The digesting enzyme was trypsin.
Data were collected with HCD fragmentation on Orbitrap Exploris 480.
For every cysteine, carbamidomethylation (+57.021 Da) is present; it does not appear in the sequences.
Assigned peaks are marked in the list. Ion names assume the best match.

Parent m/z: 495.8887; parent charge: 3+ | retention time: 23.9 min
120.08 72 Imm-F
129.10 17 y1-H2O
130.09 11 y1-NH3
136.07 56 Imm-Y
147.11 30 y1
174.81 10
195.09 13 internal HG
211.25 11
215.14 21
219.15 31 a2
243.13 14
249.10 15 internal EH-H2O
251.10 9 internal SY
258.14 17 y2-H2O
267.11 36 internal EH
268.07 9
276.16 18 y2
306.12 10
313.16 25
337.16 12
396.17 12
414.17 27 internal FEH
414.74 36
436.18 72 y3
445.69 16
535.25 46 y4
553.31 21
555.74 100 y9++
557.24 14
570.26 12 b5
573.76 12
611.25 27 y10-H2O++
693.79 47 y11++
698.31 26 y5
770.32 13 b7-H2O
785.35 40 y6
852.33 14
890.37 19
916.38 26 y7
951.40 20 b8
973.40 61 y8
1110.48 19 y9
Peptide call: VFEHGMSYVCEK
Conf.: almost certain, 99%
Calculated mass: 1484.6428 Da
Precursor mass error: +1.0 ppm
Measured neutral mass: 1484.644 Da